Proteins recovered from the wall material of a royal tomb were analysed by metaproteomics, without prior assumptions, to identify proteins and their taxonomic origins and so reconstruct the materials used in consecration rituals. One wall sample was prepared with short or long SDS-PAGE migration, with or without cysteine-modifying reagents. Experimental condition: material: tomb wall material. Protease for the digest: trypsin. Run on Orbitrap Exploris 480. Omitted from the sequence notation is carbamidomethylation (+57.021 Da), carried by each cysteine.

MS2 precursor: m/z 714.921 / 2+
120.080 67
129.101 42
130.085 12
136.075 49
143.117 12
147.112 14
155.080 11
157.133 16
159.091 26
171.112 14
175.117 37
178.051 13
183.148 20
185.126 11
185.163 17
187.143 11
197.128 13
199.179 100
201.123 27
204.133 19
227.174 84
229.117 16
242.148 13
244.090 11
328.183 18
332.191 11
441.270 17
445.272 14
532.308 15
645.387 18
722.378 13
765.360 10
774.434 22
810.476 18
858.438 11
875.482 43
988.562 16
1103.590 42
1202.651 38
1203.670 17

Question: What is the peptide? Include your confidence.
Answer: LLVDLTELSLQGK
Posterior probability: 99%
Other possibilities: none close

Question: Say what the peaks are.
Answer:
129.10	y1-H2O
130.09	y1-NH3
147.11	y1
199.18	a2
201.12	internal-LS
204.13	y2
227.17	b2
229.12	internal-DL
242.15	internal-LQ
328.18	internal-LVD
332.19	y3
441.27	b4
445.27	y4
532.31	y5
645.39	y6
774.43	y7
875.48	y8
988.56	y9
1103.59	y10
1202.65	y11